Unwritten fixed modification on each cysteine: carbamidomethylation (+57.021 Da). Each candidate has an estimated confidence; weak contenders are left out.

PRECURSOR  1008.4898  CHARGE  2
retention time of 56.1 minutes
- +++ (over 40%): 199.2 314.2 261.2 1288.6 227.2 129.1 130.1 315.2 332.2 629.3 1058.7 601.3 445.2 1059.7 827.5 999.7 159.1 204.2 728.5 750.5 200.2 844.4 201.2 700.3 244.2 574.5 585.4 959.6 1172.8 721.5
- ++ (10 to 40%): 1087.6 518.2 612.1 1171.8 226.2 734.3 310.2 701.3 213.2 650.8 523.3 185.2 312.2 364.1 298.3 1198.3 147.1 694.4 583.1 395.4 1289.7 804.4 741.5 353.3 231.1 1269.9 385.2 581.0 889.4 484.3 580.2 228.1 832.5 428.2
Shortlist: {"FEGTGHVVATQANWWQGK": 0.99}
Mods: none; Precursor mass error: +0.0 ppm; Bonds covered: 8 of 17; Species: Mycolicibacterium smegmatis; Precursor neutral mass: 2014.965 Da; Residues whose order the peaks leave open: F1-H6, A9-Q11, A12-W14
Ion assignments: 129.1 is y1-H2O+ | 147.1 is y1+ | 159.1 is immonium W | 204.2 is y2+ | 314.2 is y3-H2O+ | 332.2 is y3+ | 518.2 is y4+ | 629.3 is b6+ | 694.4 is y12++ | 728.5 is b7+ | 827.5 is b8+ | 889.4 is y7+ | 999.7 is precursor-H2O++ | 1288.6 is y11+ | 1289.7 is y11+ isotope

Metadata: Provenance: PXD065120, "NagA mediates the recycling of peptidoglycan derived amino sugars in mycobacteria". The sample comes from Mycolicibacterium smegmatis. Sample conditions: material: whole cells; medium: Middlebrook 7H9; time: mid-exponential phase (OD600 0.8); genotype: wild type. The peptides come from proteins digested with trypsin. Spectra were acquired on Orbitrap Fusion. Fragment tolerance: 0.5 m/z.